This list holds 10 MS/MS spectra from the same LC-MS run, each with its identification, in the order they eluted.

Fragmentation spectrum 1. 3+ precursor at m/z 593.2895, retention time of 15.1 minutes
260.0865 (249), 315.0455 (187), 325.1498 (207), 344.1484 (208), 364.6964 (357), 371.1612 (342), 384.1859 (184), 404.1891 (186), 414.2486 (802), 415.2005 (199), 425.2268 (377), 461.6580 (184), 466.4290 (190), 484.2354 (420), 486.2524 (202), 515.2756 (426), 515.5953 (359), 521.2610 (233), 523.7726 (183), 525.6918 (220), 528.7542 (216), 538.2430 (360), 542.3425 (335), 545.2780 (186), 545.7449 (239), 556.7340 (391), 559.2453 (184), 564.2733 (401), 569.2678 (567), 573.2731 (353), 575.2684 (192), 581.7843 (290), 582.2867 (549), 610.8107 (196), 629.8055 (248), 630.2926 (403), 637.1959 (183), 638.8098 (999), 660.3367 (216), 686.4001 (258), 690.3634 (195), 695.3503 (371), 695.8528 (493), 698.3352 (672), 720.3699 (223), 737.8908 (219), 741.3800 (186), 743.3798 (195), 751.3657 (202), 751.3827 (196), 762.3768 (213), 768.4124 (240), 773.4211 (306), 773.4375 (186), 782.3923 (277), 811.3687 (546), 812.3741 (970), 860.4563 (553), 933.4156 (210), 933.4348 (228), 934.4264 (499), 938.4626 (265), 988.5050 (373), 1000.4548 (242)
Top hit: DTATLNC(+71.04)QSSGSKPAAR
Match confidence: 99%
Monoisotopic mass: 1776.8425 Da
Ion assignments:
260.0865 249 ?
315.0455 187 ?
325.1498 207 ?
344.1484 208 ?
364.6964 357 ?
371.1612 342 b4-H2O
384.1859 184 ?
404.1891 186 ?
414.2486 802 y4
415.2005 199 ?
425.2268 377 ?
461.6580 184 ?
466.4290 190 ?
484.2354 420 b5-H2O
486.2524 202 y10-NH3^2
515.2756 426 ?
515.5953 359 ?
521.2610 233 y15^3
523.7726 183 ?
525.6918 220 ?
528.7542 216 ?
538.2430 360 ?
542.3425 335 y5
545.2780 186 ?
545.7449 239 ?
556.7340 391 ?
559.2453 184 ?
564.2733 401 ?
569.2678 567 ?
573.2731 353 y11-NH3^2
575.2684 192 ?
581.7843 290 y11^2
582.2867 549 ?
610.8107 196 ?
629.8055 248 y12-H2O^2
630.2926 403 y12-NH3^2
637.1959 183 ?
638.8098 999 y12^2
660.3367 216 ?
686.4001 258 y7
690.3634 195 ?
695.3503 371 y13^2
695.8528 493 y13^2 iso1
698.3352 672 ?
720.3699 223 ?
737.8908 219 ?
741.3800 186 ?
743.3798 195 ?
751.3657 202 ?
751.3827 196 ?
762.3768 213 ?
768.4124 240 ?
773.4211 306 y8
773.4375 186 ?
782.3923 277 ?
811.3687 546 ?
812.3741 970 ?
860.4563 553 y9
933.4156 210 ?
933.4348 228 ?
934.4264 499 ?
938.4626 265 ?
988.5050 373 y10
1000.4548 242 ?

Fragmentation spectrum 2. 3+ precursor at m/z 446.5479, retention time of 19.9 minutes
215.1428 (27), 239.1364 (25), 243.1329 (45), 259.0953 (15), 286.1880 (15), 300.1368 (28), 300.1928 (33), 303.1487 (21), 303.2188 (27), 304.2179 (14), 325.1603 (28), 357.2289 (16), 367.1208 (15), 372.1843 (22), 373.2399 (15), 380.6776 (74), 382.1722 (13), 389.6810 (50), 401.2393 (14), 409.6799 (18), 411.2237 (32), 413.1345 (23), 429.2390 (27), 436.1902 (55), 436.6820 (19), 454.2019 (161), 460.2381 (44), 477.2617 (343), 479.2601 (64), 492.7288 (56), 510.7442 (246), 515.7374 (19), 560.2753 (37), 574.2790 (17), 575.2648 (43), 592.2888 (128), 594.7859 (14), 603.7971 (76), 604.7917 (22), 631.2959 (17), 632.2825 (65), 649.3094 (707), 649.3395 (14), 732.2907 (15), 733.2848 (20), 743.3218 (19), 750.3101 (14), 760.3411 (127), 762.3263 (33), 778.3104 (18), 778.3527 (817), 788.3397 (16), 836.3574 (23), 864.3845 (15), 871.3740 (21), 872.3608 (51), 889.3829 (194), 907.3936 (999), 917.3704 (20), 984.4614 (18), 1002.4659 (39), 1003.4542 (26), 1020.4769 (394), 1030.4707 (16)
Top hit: MSVIEEGDC(+71.04)KR
Match confidence: 99%
Monoisotopic mass: 1336.6115 Da
Ion assignments:
215.1428 27 ?
239.1364 25 y3^2
243.1329 45 internal-IE
259.0953 15 internal-EE
286.1880 15 y2-NH3
300.1368 28 b3-H2O
300.1928 33 internal-SVI
303.1487 21 internal-C(+71.04)K
303.2188 27 y2
304.2179 14 ?
325.1603 28 y5^2
357.2289 16 ?
367.1208 15 ?
372.1843 22 ?
373.2399 15 ?
380.6776 74 y6-H2O^2
382.1722 13 ?
389.6810 50 y6^2
401.2393 14 ?
409.6799 18 ?
411.2237 32 ?
413.1345 23 ?
429.2390 27 internal-SVIE
436.1902 55 ?
436.6820 19 ?
454.2019 161 y7^2
460.2381 44 y3-NH3
477.2617 343 y3
479.2601 64 ?
492.7288 56 ?
510.7442 246 y8^2
515.7374 19 ?
560.2753 37 b5
574.2790 17 y4-H2O
575.2648 43 y4-NH3
592.2888 128 y4
594.7859 14 y10-H2O^2
603.7971 76 y10^2
604.7917 22 ?
631.2959 17 y5-H2O
632.2825 65 y5-NH3
649.3094 707 y5
649.3395 14 ?
732.2907 15 ?
733.2848 20 ?
743.3218 19 ?
750.3101 14 ?
760.3411 127 y6-H2O
762.3263 33 ?
778.3104 18 ?
778.3527 817 y6
788.3397 16 ?
836.3574 23 ?
864.3845 15 ?
871.3740 21 ?
872.3608 51 ?
889.3829 194 y7-H2O
907.3936 999 y7
917.3704 20 ?
984.4614 18 ?
1002.4659 39 y8-H2O
1003.4542 26 y8-NH3
1020.4769 394 y8
1030.4707 16 ?

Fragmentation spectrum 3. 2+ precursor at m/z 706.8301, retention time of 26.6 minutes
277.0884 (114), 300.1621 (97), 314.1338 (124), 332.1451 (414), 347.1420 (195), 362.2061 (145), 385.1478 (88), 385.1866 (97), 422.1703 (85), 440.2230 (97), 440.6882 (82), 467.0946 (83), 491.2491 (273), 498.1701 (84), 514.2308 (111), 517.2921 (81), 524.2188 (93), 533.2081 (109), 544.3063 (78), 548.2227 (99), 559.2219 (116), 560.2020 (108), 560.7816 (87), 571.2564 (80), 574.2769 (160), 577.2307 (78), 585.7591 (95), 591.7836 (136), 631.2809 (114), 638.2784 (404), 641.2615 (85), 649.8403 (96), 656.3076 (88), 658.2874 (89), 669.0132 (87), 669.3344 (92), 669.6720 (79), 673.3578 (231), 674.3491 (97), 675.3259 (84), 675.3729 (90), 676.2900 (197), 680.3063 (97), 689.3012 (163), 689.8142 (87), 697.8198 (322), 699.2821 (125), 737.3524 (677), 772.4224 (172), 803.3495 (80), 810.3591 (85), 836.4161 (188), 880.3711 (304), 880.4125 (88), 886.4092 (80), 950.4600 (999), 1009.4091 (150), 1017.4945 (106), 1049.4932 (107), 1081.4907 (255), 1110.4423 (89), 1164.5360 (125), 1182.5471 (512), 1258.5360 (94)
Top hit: TETMNVVM(+15.99)ETNK
Match confidence: 99%
Monoisotopic mass: 1411.6323 Da
Ion assignments:
277.0884 114 ?
300.1621 97 ?
314.1338 124 b3-H2O
332.1451 414 b3
347.1420 195 ?
362.2061 145 y3
385.1478 88 ?
385.1866 97 ?
422.1703 85 ?
440.2230 97 ?
440.6882 82 ?
467.0946 83 ?
491.2491 273 y4
498.1701 84 ?
514.2308 111 ?
517.2921 81 ?
524.2188 93 ?
533.2081 109 ?
544.3063 78 ?
548.2227 99 ?
559.2219 116 b5-H2O
560.2020 108 b5-NH3
560.7816 87 ?
571.2564 80 ?
574.2769 160 ?
577.2307 78 b5
585.7591 95 ?
591.7836 136 y10^2
631.2809 114 ?
638.2784 404 y5
641.2615 85 ?
649.8403 96 ?
656.3076 88 y11^2
658.2874 89 b6-H2O
669.0132 87 ?
669.3344 92 ?
669.6720 79 ?
673.3578 231 ?
674.3491 97 ?
675.3259 84 ?
675.3729 90 ?
676.2900 197 b6
680.3063 97 ?
689.3012 163 ?
689.8142 87 ?
697.8198 322 precursor-H2O^2
699.2821 125 ?
737.3524 677 y6
772.4224 172 y7-CH4SO
803.3495 80 ?
810.3591 85 ?
836.4161 188 y7
880.3711 304 ?
880.4125 88 ?
886.4092 80 ?
950.4600 999 y8
1009.4091 150 ?
1017.4945 106 ?
1049.4932 107 ?
1081.4907 255 y9
1110.4423 89 ?
1164.5360 125 y10-H2O
1182.5471 512 y10
1258.5360 94 ?

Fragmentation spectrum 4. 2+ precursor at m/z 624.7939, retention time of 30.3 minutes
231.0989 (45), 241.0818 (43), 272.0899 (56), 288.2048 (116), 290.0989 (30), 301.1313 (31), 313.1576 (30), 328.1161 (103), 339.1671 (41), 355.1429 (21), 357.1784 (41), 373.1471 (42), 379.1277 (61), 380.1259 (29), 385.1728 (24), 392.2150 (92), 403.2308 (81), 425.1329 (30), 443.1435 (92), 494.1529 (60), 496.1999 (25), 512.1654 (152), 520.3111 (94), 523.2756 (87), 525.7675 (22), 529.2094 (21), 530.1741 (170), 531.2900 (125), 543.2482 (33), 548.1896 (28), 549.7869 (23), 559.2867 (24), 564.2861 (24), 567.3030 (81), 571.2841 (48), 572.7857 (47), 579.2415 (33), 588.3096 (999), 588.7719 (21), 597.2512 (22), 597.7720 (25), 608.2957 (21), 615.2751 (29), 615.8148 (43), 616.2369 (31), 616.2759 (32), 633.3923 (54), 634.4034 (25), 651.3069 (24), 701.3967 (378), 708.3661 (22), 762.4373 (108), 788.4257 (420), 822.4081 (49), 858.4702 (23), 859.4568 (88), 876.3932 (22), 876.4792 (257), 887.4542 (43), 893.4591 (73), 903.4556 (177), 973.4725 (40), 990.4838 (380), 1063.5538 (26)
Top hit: EESDSLGQDLR
Match confidence: 99%
Monoisotopic mass: 1247.5630 Da
Ion assignments:
231.0989 45 a2
241.0818 43 b2-H2O
272.0899 56 internal-SDS-H2O
288.2048 116 y2
290.0989 30 internal-SDS
301.1313 31 ?
313.1576 30 ?
328.1161 103 b3-H2O
339.1671 41 ?
355.1429 21 ?
357.1784 41 internal-QDL
373.1471 42 ?
379.1277 61 ?
380.1259 29 ?
385.1728 24 ?
392.2150 92 ?
403.2308 81 y3
425.1329 30 ?
443.1435 92 b4-H2O
494.1529 60 ?
496.1999 25 ?
512.1654 152 ?
520.3111 94 ?
523.2756 87 ?
525.7675 22 ?
529.2094 21 ?
530.1741 170 b5-H2O
531.2900 125 y4
543.2482 33 ?
548.1896 28 b5
549.7869 23 ?
559.2867 24 ?
564.2861 24 ?
567.3030 81 ?
571.2841 48 y5-NH3
572.7857 47 ?
579.2415 33 ?
588.3096 999 y5
588.7719 21 ?
597.2512 22 ?
597.7720 25 ?
608.2957 21 ?
615.2751 29 ?
615.8148 43 ?
616.2369 31 ?
616.2759 32 precursor-NH3^2
633.3923 54 ?
634.4034 25 ?
651.3069 24 ?
701.3967 378 y6
708.3661 22 ?
762.4373 108 ?
788.4257 420 y7
822.4081 49 ?
858.4702 23 ?
859.4568 88 ?
876.3932 22 ?
876.4792 257 ?
887.4542 43 ?
893.4591 73 ?
903.4556 177 y8
973.4725 40 y9-NH3
990.4838 380 y9
1063.5538 26 ?

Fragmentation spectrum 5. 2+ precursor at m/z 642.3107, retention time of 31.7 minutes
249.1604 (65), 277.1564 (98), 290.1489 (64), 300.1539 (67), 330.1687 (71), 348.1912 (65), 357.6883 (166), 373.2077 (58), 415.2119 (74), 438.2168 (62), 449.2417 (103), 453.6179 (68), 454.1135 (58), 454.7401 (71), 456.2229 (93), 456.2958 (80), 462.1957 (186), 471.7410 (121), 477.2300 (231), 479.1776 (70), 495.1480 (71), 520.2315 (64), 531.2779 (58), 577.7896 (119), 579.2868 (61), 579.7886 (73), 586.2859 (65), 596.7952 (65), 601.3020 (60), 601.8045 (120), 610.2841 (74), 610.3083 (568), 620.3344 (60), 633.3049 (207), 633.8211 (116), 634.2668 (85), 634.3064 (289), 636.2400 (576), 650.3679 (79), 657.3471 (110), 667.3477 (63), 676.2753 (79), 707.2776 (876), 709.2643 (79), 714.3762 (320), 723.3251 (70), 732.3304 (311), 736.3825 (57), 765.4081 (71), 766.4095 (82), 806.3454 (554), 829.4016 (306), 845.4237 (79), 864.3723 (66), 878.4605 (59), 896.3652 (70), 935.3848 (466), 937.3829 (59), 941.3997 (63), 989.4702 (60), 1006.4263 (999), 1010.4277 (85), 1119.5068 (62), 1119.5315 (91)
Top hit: (-17.03)-QETLDGHM(+15.99)VVR
Match confidence: 90%
Monoisotopic mass: 1282.5976 Da
Ion assignments:
249.1604 65 ?
277.1564 98 ?
290.1489 64 ?
300.1539 67 ?
330.1687 71 ?
348.1912 65 ?
357.6883 166 y6^2
373.2077 58 ?
415.2119 74 ?
438.2168 62 ?
449.2417 103 ?
453.6179 68 ?
454.1135 58 ?
454.7401 71 ?
456.2229 93 ?
456.2958 80 y4-CH4SO
462.1957 186 ?
471.7410 121 y8^2
477.2300 231 ?
479.1776 70 ?
495.1480 71 ?
520.2315 64 ?
531.2779 58 ?
577.7896 119 y10-H2O^2
579.2868 61 ?
579.7886 73 ?
586.2859 65 ?
596.7952 65 ?
601.3020 60 ?
601.8045 120 ?
610.2841 74 ?
610.3083 568 precursor-CH4SO^2
620.3344 60 ?
633.3049 207 precursor-H2O^2
633.8211 116 ?
634.2668 85 ?
634.3064 289 ?
636.2400 576 ?
650.3679 79 ?
657.3471 110 y5
667.3477 63 ?
676.2753 79 ?
707.2776 876 ?
709.2643 79 ?
714.3762 320 y6
723.3251 70 ?
732.3304 311 ?
736.3825 57 ?
765.4081 71 ?
766.4095 82 ?
806.3454 554 ?
829.4016 306 y7
845.4237 79 ?
864.3723 66 ?
878.4605 59 ?
896.3652 70 ?
935.3848 466 ?
937.3829 59 ?
941.3997 63 ?
989.4702 60 ?
1006.4263 999 ?
1010.4277 85 b9
1119.5068 62 ?
1119.5315 91 ?
Likely co-fragmented peptide: YLAEVAC(+71.04)GDDR [z=2] - b2 = 277.1564, b3 = 348.1912, y4 = 462.1957, y5 = 636.2400, y6 = 707.2776, y7 = 806.3454, y8 = 935.3848, y9 = 1006.4263, y10 = 1119.5068

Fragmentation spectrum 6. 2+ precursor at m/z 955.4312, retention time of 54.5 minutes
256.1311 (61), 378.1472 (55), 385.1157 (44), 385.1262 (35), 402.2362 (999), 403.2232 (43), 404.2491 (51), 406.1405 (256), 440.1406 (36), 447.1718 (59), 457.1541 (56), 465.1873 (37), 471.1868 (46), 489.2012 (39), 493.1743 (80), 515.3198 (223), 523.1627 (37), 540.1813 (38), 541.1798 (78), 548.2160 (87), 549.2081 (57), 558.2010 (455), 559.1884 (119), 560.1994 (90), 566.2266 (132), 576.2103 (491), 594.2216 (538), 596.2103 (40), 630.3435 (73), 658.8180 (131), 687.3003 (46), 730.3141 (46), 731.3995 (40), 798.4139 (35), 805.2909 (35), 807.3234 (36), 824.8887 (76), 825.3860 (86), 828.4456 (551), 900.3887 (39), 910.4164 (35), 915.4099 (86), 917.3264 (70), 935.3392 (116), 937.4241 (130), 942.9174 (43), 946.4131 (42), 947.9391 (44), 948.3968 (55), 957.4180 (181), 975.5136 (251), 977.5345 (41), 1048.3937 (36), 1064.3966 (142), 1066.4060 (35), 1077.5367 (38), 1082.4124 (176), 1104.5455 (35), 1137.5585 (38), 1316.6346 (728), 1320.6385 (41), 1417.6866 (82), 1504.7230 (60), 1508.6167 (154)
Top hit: SC(+71.04)GSSTPDEFPTDIPGTK
Match confidence: 99%
Monoisotopic mass: 1908.8411 Da
Ion assignments:
256.1311 61 internal-PGT
378.1472 55 a4
385.1157 44 ?
385.1262 35 ?
402.2362 999 y4
403.2232 43 ?
404.2491 51 ?
406.1405 256 b4
440.1406 36 ?
447.1718 59 ?
457.1541 56 ?
465.1873 37 ?
471.1868 46 ?
489.2012 39 internal-PDEF
493.1743 80 b5
515.3198 223 y5
523.1627 37 ?
540.1813 38 ?
541.1798 78 ?
548.2160 87 ?
549.2081 57 ?
558.2010 455 ?
559.1884 119 ?
560.1994 90 ?
566.2266 132 a6
576.2103 491 b6-H2O
594.2216 538 b6
596.2103 40 ?
630.3435 73 y6
658.8180 131 y12^2
687.3003 46 internal-PDEFPT
730.3141 46 ?
731.3995 40 y7
798.4139 35 ?
805.2909 35 ?
807.3234 36 ?
824.8887 76 y16^2
825.3860 86 y16^2 iso1
828.4456 551 y8
900.3887 39 ?
910.4164 35 ?
915.4099 86 ?
917.3264 70 b9-H2O
935.3392 116 b9
937.4241 130 ?
942.9174 43 ?
946.4131 42 precursor-H2O^2
947.9391 44 ?
948.3968 55 ?
957.4180 181 ?
975.5136 251 y9
977.5345 41 ?
1048.3937 36 ?
1064.3966 142 b10-H2O
1066.4060 35 ?
1077.5367 38 ?
1082.4124 176 b10
1104.5455 35 y10
1137.5585 38 ?
1316.6346 728 y12
1320.6385 41 ?
1417.6866 82 y13
1504.7230 60 y14
1508.6167 154 b14

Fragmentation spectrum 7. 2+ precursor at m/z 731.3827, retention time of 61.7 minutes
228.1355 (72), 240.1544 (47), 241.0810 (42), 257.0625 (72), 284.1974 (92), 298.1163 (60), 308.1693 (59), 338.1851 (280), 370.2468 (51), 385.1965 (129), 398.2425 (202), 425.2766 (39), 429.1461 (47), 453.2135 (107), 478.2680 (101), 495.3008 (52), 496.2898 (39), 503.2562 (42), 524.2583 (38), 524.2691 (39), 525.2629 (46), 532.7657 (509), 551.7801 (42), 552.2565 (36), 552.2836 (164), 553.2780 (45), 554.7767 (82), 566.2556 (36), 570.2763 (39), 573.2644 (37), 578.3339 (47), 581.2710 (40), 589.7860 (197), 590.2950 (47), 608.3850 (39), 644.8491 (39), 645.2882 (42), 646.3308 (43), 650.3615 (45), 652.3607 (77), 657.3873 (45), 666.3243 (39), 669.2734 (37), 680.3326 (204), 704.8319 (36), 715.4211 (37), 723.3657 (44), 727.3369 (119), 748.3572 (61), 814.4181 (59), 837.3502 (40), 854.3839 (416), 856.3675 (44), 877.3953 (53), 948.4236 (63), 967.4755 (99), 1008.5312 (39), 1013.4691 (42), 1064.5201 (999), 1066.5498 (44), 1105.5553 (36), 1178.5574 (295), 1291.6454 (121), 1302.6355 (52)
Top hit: AVLNPLC(+71.04)QVDYR
Match confidence: 99%
Monoisotopic mass: 1460.7446 Da
Ion assignments:
228.1355 72 internal-LN
240.1544 47 ?
241.0810 42 ?
257.0625 72 ?
284.1974 92 b3
298.1163 60 ?
308.1693 59 ?
338.1851 280 y2
370.2468 51 a4
385.1965 129 ?
398.2425 202 b4
425.2766 39 ?
429.1461 47 ?
453.2135 107 y3
478.2680 101 b5-NH3
495.3008 52 b5
496.2898 39 ?
503.2562 42 ?
524.2583 38 y8-NH3^2
524.2691 39 ?
525.2629 46 ?
532.7657 509 y8^2
551.7801 42 ?
552.2565 36 ?
552.2836 164 y4
553.2780 45 ?
554.7767 82 ?
566.2556 36 ?
570.2763 39 ?
573.2644 37 ?
578.3339 47 ?
581.2710 40 y9-NH3^2
589.7860 197 y9^2
590.2950 47 ?
608.3850 39 b6
644.8491 39 ?
645.2882 42 ?
646.3308 43 y10^2
650.3615 45 ?
652.3607 77 ?
657.3873 45 ?
666.3243 39 ?
669.2734 37 ?
680.3326 204 y5
704.8319 36 ?
715.4211 37 ?
723.3657 44 ?
727.3369 119 ?
748.3572 61 ?
814.4181 59 ?
837.3502 40 y6-NH3
854.3839 416 y6
856.3675 44 ?
877.3953 53 ?
948.4236 63 ?
967.4755 99 y7
1008.5312 39 ?
1013.4691 42 ?
1064.5201 999 y8
1066.5498 44 ?
1105.5553 36 ?
1178.5574 295 y9
1291.6454 121 y10
1302.6355 52 ?

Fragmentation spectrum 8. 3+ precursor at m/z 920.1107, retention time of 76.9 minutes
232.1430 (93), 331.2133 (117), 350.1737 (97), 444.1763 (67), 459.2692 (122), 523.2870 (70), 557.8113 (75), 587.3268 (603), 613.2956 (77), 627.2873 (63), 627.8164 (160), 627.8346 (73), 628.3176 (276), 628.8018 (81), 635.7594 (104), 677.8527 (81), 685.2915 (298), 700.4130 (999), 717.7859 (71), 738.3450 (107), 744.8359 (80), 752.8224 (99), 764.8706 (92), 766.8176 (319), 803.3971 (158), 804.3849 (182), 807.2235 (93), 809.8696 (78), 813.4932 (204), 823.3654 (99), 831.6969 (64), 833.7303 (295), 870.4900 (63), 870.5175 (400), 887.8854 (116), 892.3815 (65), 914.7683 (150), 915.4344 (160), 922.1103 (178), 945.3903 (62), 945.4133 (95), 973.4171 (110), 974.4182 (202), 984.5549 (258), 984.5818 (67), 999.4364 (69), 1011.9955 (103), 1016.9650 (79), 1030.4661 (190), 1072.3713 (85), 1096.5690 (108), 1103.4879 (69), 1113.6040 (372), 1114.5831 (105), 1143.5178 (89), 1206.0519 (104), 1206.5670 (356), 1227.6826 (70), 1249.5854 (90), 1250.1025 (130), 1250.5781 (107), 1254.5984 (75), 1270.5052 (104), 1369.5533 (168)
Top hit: VVNDDC(+71.04)THEADVYIENGIIQQVGR
Match confidence: 99%
Monoisotopic mass: 2757.3028 Da
Ion assignments:
232.1430 93 y2
331.2133 117 y3
350.1737 97 ?
444.1763 67 internal-VNDD
459.2692 122 y4
523.2870 70 ?
557.8113 75 ?
587.3268 603 y5
613.2956 77 ?
627.2873 63 ?
627.8164 160 ?
627.8346 73 ?
628.3176 276 ?
628.8018 81 ?
635.7594 104 b11^2
677.8527 81 ?
685.2915 298 b12^2
700.4130 999 y6
717.7859 71 ?
738.3450 107 ?
744.8359 80 ?
752.8224 99 ?
764.8706 92 ?
766.8176 319 b13^2
803.3971 158 ?
804.3849 182 ?
807.2235 93 ?
809.8696 78 ?
813.4932 204 y7
823.3654 99 b14^2
831.6969 64 ?
833.7303 295 ?
870.4900 63 ?
870.5175 400 y8
887.8854 116 b15^2
892.3815 65 ?
914.7683 150 ?
915.4344 160 ?
922.1103 178 ?
945.3903 62 ?
945.4133 95 ?
973.4171 110 b17^2
974.4182 202 ?
984.5549 258 y9
984.5818 67 ?
999.4364 69 ?
1011.9955 103 ?
1016.9650 79 ?
1030.4661 190 ?
1072.3713 85 ?
1096.5690 108 y10-NH3
1103.4879 69 ?
1113.6040 372 y10
1114.5831 105 ?
1143.5178 89 ?
1206.0519 104 b21-NH3^2
1206.5670 356 ?
1227.6826 70 ?
1249.5854 90 ?
1250.1025 130 ?
1250.5781 107 ?
1254.5984 75 ?
1270.5052 104 b11
1369.5533 168 ?

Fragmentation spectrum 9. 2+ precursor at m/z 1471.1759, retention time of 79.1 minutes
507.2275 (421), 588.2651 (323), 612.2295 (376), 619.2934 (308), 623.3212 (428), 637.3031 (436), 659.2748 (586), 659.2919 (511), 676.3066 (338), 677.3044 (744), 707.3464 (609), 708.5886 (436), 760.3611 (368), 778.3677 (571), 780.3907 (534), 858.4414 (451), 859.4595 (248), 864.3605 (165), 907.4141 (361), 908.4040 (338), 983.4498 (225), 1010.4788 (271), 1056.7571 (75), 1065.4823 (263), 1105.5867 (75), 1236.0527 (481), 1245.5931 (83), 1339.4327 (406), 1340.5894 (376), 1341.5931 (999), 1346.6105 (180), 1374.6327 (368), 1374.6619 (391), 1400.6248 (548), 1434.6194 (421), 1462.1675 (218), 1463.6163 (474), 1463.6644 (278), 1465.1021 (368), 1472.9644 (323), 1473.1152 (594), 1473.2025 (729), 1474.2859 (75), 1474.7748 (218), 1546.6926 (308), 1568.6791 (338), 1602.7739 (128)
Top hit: AAFGQGSGPIMLDEVQC(+71.04)TGTEASLADC(+71.04)K
Match confidence: 90%
Monoisotopic mass: 2940.3303 Da
Ion assignments:
507.2275 421 y4
588.2651 323 ?
612.2295 376 ?
619.2934 308 b7
623.3212 428 ?
637.3031 436 ?
659.2748 586 b8-NH3
659.2919 511 ?
676.3066 338 b8
677.3044 744 ?
707.3464 609 y6
708.5886 436 ?
760.3611 368 y7-H2O
778.3677 571 y7
780.3907 534 ?
858.4414 451 ?
859.4595 248 ?
864.3605 165 ?
907.4141 361 y8
908.4040 338 ?
983.4498 225 ?
1010.4788 271 ?
1056.7571 75 ?
1065.4823 263 y10
1105.5867 75 ?
1236.0527 481 ?
1245.5931 83 b13
1339.4327 406 ?
1340.5894 376 y12
1341.5931 999 ?
1346.6105 180 ?
1374.6327 368 b14
1374.6619 391 ?
1400.6248 548 ?
1434.6194 421 ?
1462.1675 218 precursor-H2O^2
1463.6163 474 ?
1463.6644 278 ?
1465.1021 368 ?
1472.9644 323 ?
1473.1152 594 ?
1473.2025 729 ?
1474.2859 75 ?
1474.7748 218 ?
1546.6926 308 ?
1568.6791 338 ?
1602.7739 128 ?

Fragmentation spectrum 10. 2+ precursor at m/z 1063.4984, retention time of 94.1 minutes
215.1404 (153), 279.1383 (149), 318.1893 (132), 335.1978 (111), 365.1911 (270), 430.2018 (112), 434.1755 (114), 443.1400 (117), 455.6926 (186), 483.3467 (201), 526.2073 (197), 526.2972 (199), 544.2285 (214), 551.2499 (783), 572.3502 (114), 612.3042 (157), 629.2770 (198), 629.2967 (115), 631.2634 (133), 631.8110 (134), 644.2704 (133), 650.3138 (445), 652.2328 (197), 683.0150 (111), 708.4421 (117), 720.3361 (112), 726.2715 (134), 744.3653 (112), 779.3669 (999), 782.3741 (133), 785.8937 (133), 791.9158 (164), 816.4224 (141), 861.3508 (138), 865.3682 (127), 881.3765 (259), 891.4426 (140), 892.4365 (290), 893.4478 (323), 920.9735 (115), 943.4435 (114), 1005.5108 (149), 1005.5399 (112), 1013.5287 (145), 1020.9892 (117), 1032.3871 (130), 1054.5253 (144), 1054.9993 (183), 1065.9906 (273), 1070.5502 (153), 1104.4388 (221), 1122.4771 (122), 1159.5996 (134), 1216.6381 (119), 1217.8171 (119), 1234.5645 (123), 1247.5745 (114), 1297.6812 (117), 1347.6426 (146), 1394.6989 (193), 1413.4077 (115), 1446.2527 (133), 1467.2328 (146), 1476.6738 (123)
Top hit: ELGEDSTFGNALIEVGESMK
Match confidence: 90%
Monoisotopic mass: 2124.9885 Da
Ion assignments:
215.1404 153 a2
279.1383 149 ?
318.1893 132 ?
335.1978 111 ?
365.1911 270 y3
430.2018 112 ?
434.1755 114 ?
443.1400 117 ?
455.6926 186 ?
483.3467 201 ?
526.2073 197 b5-H2O
526.2972 199 ?
544.2285 214 b5
551.2499 783 y5
572.3502 114 ?
612.3042 157 ?
629.2770 198 ?
629.2967 115 ?
631.2634 133 b6
631.8110 134 ?
644.2704 133 ?
650.3138 445 y6
652.2328 197 ?
683.0150 111 ?
708.4421 117 ?
720.3361 112 ?
726.2715 134 ?
744.3653 112 ?
779.3669 999 y7
782.3741 133 ?
785.8937 133 ?
791.9158 164 ?
816.4224 141 ?
861.3508 138 b8-H2O
865.3682 127 ?
881.3765 259 ?
891.4426 140 ?
892.4365 290 y8
893.4478 323 y8 iso1
920.9735 115 ?
943.4435 114 ?
1005.5108 149 ?
1005.5399 112 y9
1013.5287 145 ?
1020.9892 117 ?
1032.3871 130 ?
1054.5253 144 ?
1054.9993 183 precursor-NH3^2
1065.9906 273 ?
1070.5502 153 ?
1104.4388 221 b11-NH3
1122.4771 122 ?
1159.5996 134 ?
1216.6381 119 ?
1217.8171 119 ?
1234.5645 123 b12
1247.5745 114 ?
1297.6812 117 ?
1347.6426 146 b13
1394.6989 193 y13
1413.4077 115 ?
1446.2527 133 ?
1467.2328 146 ?
1476.6738 123 b14

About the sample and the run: In terms of species, the sample is from Homo sapiens. The sample: material: cerebral cortex; clinical group: Alzheimer disease; extract: sarkosyl-insoluble fraction. The proteins had been digested by trypsin. Source instrument: timsTOF Pro.